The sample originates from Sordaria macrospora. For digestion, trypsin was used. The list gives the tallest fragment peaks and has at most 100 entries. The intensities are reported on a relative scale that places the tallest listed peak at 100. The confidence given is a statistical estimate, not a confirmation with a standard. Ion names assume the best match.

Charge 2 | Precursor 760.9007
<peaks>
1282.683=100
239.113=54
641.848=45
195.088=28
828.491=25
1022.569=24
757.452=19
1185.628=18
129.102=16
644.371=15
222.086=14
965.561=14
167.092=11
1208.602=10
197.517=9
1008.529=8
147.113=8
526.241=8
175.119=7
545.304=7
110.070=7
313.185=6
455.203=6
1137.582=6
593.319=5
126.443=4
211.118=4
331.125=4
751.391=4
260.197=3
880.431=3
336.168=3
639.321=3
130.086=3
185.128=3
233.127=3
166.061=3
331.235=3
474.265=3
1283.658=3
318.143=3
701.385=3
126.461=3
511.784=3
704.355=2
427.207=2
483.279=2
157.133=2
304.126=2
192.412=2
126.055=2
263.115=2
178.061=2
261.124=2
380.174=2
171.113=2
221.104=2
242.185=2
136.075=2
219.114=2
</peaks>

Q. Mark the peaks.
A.
- 175.119: y1
- 474.265: y4
- 545.304: y5
- 644.371: y6
- 757.452: y7
- 828.491: y8
- 965.561: y9
- 483.279: y9^2
- 1022.569: y10
- 511.784: y10^2
- 1185.628: y11
- 593.319: y11^2
- 1282.683: y12
- 641.848: y12^2
- 239.113: b2
- 336.168: b3
- 221.104: b2-H2O
- 211.118: a2
- 167.092: internal-GH-CO
- 171.113: internal-VA
- 195.088: internal-GH
- 233.127: internal-PY-CO
- 261.124: internal-PY
- 318.143: internal-PYG
- 455.203: internal-HPYG
- 526.241: internal-PYGHA
- 639.321: internal-PYGHAI
- 110.070: imm H
- 136.075: imm Y

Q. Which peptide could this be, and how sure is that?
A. {"THPYGHAIVAGIER": 0.99}
Likely also present: LAQAEKEYQEALK, 2+, precursor 760.90. Ions: y1 147.113, b2 185.128, y2 260.197, b3 313.185, y3 331.235, y6 751.391, y8 1008.529, y9 1137.582